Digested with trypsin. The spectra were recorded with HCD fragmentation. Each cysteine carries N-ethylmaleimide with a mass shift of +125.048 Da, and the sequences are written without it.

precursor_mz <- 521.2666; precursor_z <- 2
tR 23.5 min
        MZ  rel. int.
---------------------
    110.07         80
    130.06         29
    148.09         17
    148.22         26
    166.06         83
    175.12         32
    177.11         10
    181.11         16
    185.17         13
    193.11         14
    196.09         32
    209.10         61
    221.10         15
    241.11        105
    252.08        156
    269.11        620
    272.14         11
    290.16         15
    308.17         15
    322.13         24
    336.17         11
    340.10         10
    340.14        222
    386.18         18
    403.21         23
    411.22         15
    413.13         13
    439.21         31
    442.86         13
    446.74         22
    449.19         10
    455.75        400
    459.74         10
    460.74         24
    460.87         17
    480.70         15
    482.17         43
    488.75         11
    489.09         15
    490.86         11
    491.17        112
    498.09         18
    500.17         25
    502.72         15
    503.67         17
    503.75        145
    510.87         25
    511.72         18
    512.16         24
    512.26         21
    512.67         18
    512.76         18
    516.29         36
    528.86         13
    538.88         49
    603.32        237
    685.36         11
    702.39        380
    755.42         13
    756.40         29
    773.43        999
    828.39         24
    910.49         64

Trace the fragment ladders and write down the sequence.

The neutral mass of the precursor (m/z 521.2666, 2+) is 1040.519 Da.

y ions, from the C-terminus, starting at water plus a proton (19.018):
y1 175.12: +156.10 = R
y3 403.21: +228.09 = tentatively M + P, or N + N, order unknown
y4 516.29: +113.08 = L/I
y5 603.32: +87.03 = S
y6 702.39: +99.07 = V
y7 773.43: +71.04 = A
y8 910.49: +137.06 = H
Last y -> MH+ (whole peptide): 131.04 = M

Reading the b ions from the N-terminus, with a proton (1.007) as the start:
b2 269.11: +268.10 = tentatively H + M, order unknown
b3 340.14: +71.03 = A
b4 439.21: +99.07 = V

Combined: MHAVSL[228.09 Da]R. These steps give only the mass of each gap. Read L as L or I.

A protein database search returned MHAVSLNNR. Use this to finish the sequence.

The gap of 228.09 is NN, calculated 228.086.
Its calculated mass is 1040.519 Da, and the precursor gives 1040.519.

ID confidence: 99%
Ions assigned: {"Imm-H": 110.07, "y1+": 175.12, "HA-CO internal": 181.11, "HA internal": 209.10, "a2+": 241.11, "b2+": 269.11, "y2-NH3+": 272.14, "HAV internal": 308.17, "b3-H2O+": 322.13, "b3+": 340.14, "y3-NH3+": 386.18, "y3+": 403.21, "a4+": 411.22, "b4+": 439.21, "y8-H2O++": 446.74, "y8++": 455.75, "precursor-H2O++": 512.26, "precursor-NH3++": 512.76, "y4+": 516.29, "y5+": 603.32, "y6-NH3+": 685.36, "y6+": 702.39, "y7-H2O+": 755.42, "y7-NH3+": 756.40, "y7+": 773.43, "y8+": 910.49}